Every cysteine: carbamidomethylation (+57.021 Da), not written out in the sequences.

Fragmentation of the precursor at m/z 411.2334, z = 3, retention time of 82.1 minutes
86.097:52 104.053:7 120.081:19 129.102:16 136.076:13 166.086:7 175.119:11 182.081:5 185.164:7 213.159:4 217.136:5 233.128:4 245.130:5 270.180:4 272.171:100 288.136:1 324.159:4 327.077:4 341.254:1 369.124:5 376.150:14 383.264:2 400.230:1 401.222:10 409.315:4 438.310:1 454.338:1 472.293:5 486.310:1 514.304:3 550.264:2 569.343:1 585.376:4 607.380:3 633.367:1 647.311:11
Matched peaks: 175.12: y1 +R, 272.17: y2 +P, 550.26: y4 +YD, 647.31: y5 +P, 324.16: y5++, 341.25: b3 +VKI, 472.29: b4 +M, 585.38: b5 +L, 217.14: int(IM-CO), 245.13: int(IM), 376.15: int(PYD), 486.31: int(KIML), 86.10: immonium L/I, 104.05: immonium M, 136.08: immonium Y
Proposed sequence: VKIMLPYDPR, secure
Precursor error: -0.9 ppm
Cleavages seen: 6 of 9
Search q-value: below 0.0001
From protein: Small ribosomal subunit protein uS3 (rps-3, P48152)
Location: 188-197
Taxon: Caenorhabditis elegans
Measured neutral mass: 1230.678 Da
Residues whose order the peaks leave open: V1-I3, Y7-D8

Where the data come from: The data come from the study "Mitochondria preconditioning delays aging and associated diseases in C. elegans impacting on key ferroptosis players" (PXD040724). The biological source of the sample is Caenorhabditis elegans. Sample details: material: whole worms; extract: tryptic digest of worm lysate. Protease: trypsin. The experiment used Q Exactive as its mass spectrometer.